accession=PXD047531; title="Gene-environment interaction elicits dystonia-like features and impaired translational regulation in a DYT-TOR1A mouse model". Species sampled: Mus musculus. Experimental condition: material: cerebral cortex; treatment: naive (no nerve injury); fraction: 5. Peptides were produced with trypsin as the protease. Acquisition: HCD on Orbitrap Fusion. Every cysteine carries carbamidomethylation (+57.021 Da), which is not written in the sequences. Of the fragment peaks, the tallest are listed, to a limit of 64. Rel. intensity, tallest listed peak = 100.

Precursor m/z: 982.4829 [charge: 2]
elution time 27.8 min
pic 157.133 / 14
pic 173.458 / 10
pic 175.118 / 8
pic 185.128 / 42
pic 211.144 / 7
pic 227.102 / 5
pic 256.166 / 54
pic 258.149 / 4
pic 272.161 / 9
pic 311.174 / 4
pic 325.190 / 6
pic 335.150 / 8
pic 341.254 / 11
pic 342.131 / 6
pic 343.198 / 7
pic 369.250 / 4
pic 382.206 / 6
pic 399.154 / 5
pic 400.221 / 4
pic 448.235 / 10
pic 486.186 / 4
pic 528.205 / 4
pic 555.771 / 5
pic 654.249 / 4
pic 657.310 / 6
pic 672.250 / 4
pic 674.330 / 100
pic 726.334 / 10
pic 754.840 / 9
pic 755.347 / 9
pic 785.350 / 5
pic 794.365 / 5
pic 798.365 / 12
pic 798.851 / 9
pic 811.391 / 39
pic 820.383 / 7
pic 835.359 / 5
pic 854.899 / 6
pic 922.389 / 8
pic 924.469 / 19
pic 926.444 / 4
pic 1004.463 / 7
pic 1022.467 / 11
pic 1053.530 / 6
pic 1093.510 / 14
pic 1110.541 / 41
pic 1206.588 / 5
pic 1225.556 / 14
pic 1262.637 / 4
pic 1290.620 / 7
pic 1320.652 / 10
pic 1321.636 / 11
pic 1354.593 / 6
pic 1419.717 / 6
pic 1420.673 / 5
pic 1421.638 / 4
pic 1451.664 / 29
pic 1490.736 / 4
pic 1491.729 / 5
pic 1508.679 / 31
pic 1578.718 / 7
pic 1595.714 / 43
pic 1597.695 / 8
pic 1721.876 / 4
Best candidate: LAAISGPEDGEIHPEICR (99%)
Mods: only the fixed ones
Chemical formula: C83H134N24O29S
Theoretical neutral mass: 1962.9469 Da
Bond coverage: 15 of 17
Source protein: Regulator of G-protein signaling 7-binding protein (Rgs7bp, Q8BQP9)
Organism: Mus musculus
Neutral mass: 1962.951 Da
Residues the ladder does not order: L1-A2, P14-E15
Fragment ions:
175.118: y1
335.150: y2
448.235: y3
674.330: y5
811.391: y6
924.469: y7
1053.530: y8
1110.541: y9
555.771: y9^2+
1225.556: y10
1354.593: y11
1451.664: y12
726.334: y12^2+
1508.679: y13
754.840: y13^2+
1595.714: y14
798.365: y14^2+
854.899: y15^2+
185.128: b2
256.166: b3
369.250: b4
1290.620: b13
657.310: y5-NH3
794.365: y6-NH3
1093.510: y9-NH3
1022.467: b11-H2O
157.133: a2
341.254: a4
1262.637: a13
227.102: int PE
272.161: int AIS
342.131: int PED
343.198: int AAIS
399.154: int GPED
755.347: y13^2+ isotope